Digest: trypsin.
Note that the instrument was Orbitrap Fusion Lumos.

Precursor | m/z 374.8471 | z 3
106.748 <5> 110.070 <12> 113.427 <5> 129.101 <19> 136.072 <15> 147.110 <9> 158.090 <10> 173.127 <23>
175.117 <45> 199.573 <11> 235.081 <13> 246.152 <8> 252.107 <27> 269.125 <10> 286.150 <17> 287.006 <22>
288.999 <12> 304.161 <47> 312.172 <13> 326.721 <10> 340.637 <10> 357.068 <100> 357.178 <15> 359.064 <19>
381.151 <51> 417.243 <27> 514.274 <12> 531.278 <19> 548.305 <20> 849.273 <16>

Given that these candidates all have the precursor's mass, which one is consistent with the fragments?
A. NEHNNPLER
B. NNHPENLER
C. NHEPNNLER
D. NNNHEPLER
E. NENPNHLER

Option C. A count of matched b and y ions gives 4 for A, 4 for B, 6 for C, 3 for D and 3 for E.

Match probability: 99%
Fragment ions:
110.070  immonium H
158.090  y(1)-NH3
175.117  y(1)
235.081  b(2)-NH3
252.107  b(2)
286.150  y(2)-H2O
304.161  y(2)
381.151  b(3)
417.243  y(3)
531.278  y(4)